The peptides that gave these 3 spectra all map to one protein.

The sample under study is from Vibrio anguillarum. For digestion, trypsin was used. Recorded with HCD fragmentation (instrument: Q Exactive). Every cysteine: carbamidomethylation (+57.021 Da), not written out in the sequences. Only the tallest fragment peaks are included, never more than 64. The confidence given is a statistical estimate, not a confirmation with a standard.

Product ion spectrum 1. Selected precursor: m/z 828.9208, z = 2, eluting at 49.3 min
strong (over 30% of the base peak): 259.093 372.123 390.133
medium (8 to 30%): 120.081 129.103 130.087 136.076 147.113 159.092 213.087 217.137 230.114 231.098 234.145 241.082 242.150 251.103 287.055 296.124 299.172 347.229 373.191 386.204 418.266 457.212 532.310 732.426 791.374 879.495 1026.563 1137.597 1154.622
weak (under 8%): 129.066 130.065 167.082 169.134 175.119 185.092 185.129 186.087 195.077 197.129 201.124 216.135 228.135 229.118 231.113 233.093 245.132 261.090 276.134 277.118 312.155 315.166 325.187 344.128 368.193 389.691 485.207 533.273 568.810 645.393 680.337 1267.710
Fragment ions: 147.113 = y1 +K, 234.145 = y2 +S, 347.229 = y3 +I, 418.266 = y4 +A, 532.310 = y5 +N, 645.393 = y6 +L, 732.426 = y7 +S, 879.495 = y8 +F, 1026.563 = y9 +F, 1154.622 = y10 +Q, 1267.710 = y11 +I, 259.093 = b2 +EE, 390.133 = b3 +M, 129.103 = y1-18, 130.087 = y1-17, 216.135 = y2-18, 1137.597 = y10-17, 568.810 = y10-18^2, 241.082 = b2-18, 372.123 = b3-18, 485.207 = b4-18, 231.098 = a2, 185.129 = internal AI, 186.087 = internal NA, 201.124 = internal SL, 217.137 = internal MI-28, 228.135 = internal LN, 233.093 = internal EM-28, 242.150 = internal IQ, 245.132 = internal MI, 261.090 = internal EM, 276.134 = internal QF, 299.172 = internal LNA, 315.166 = internal SLN, 373.191 = internal MIQ, 386.204 = internal SLNA, 120.081 = immonium F
Best hit: EEMIQFFSLNAISK
Estimated confidence: high, 99%

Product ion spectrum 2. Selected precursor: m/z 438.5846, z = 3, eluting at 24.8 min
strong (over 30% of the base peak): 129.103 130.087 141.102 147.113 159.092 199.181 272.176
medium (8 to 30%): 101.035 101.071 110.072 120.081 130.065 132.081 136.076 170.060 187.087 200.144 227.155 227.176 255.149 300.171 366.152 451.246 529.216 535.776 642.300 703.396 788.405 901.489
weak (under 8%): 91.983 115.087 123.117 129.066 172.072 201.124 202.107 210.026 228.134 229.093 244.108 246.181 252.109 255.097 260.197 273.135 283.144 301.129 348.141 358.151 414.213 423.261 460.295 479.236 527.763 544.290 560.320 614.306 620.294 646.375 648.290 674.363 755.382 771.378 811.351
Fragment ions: 147.113 = y1 +K, 260.197 = y2 +I, 423.261 = y3 +Y, 560.320 = y4 +H, 674.363 = y5 +N, 788.405 = y6 +N, 901.489 = y7 +L, 451.246 = y7^2, 544.290 = y8^2 +W, 227.176 = b2 +LL, 129.103 = y1-18, 130.087 = y1-17, 771.378 = y6-17, 535.776 = y8-17^2, 199.181 = a2, 228.134 = internal LN, 229.093 = internal NN, 252.109 = internal NH, 272.176 = internal LW-28, 273.135 = internal HY-28, 300.171 = internal LW, 301.129 = internal HY, 366.152 = internal NNH, 414.213 = internal WLN, 479.236 = internal LNNH, 529.216 = internal NNHY, 110.072 = immonium H, 136.076 = immonium Y, 159.092 = immonium W
Best hit: LLWLNNHYIK
Estimated confidence: high, 99%

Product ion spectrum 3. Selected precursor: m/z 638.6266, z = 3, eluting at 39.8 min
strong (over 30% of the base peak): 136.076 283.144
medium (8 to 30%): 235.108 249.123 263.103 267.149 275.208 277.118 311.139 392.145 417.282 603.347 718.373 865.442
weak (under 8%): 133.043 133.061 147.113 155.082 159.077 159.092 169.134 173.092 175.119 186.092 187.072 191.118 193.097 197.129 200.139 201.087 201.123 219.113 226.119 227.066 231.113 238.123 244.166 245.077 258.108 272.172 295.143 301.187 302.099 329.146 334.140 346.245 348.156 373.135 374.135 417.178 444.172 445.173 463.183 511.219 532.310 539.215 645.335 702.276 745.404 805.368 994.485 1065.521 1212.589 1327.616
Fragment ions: 147.113 = y1 +K, 275.208 = y2 +K, 346.245 = y3 +A, 417.282 = y4 +A, 532.310 = y5 +D, 603.347 = y6 +A, 718.373 = y7 +D, 865.442 = y8 +F, 994.485 = y9 +E, 1065.521 = y10 +A, 1212.589 = y11 +F, 1327.616 = y12 +D, 311.139 = b2 +YF, 702.276 = b5 +FED, 283.144 = a2, 159.077 = internal DA-28, 173.092 = internal AE-28, 187.072 = internal DA, 191.118 = internal FA-28, 200.139 = internal AK, 201.087 = internal AE, 219.113 = internal FA, 227.066 = internal ED-18, 235.108 = internal DF-28, 245.077 = internal ED, 249.123 = internal FE-28, 258.108 = internal ADA, 263.103 = internal DF, 267.149 = internal FF-28, 277.118 = internal FE, 295.143 = internal FF, 302.099 = internal DAD, 329.146 = internal ADAA, 334.140 = internal DFA, 348.156 = internal FAE, 373.135 = internal DADA, 374.135 = internal FED-18, 392.145 = internal FED, 463.183 = internal EDFA, 539.215 = internal FFED, 136.076 = immonium Y
Best hit: YFFEDFAEFDADAAKK
Estimated confidence: high, 99%

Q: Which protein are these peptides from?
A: Glutamate--tRNA ligase (gltX, A0ABR9Z1S9).

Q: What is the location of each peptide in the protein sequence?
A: EEMIQFFSLNAISK (283-296), LLWLNNHYIK (306-315), YFFEDFAEFDADAAKK (366-381).

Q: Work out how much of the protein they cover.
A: A total of 40 of 475 residues (8%).